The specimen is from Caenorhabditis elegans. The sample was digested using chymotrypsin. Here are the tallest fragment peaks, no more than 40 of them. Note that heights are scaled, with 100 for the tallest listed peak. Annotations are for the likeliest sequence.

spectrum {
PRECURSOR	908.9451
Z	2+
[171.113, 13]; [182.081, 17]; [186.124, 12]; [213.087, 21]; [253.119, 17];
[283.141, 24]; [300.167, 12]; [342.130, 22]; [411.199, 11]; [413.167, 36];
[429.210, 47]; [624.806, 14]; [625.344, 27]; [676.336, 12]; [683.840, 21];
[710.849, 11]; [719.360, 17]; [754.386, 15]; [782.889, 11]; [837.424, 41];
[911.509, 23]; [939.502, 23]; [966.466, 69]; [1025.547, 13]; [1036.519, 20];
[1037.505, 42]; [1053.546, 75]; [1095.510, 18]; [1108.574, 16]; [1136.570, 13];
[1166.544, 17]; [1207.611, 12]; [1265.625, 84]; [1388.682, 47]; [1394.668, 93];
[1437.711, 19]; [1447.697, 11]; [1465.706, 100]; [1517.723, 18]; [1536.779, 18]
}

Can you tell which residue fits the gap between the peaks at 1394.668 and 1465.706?
The match is alanine (A): gap 71.038, residue mass 71.037.

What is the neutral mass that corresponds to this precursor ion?
Result 1815.876 Da; calc: (m/z − 1.00728) × 2.

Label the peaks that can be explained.
m/z 171.113: internal GI
m/z 182.081: y1
m/z 186.124: internal GK
m/z 213.087: internal PD
m/z 253.119: y2
m/z 283.141: b3-NH3
m/z 300.167: b3
m/z 342.130: internal PDE
m/z 411.199: b4-H2O
m/z 413.167: internal PDEA
m/z 429.210: b4
m/z 624.806: b12-NH3++
m/z 625.344: internal PSRGIN
m/z 782.889: b15++
m/z 911.509: a9
m/z 939.502: b9
m/z 1025.547: a10
m/z 1036.519: b10-NH3
m/z 1053.546: b10
m/z 1265.625: b12
m/z 1388.682: y13
m/z 1394.668: b13
m/z 1437.711: a14
m/z 1447.697: b14-H2O
m/z 1465.706: b14
m/z 1517.723: y14

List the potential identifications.
NGKEPSRGINPDEAVAY (firm)

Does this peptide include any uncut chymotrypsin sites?
No site was missed.

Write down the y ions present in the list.
y1, y2, y13 and y14.

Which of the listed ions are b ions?
b3, b4, b9, b10, b12, b13, b14 and b15.

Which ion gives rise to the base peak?
The m/z 1465.706 peak is b14, meaning the first 14 residues (NGKEPSRGINPDEA), charge 1+.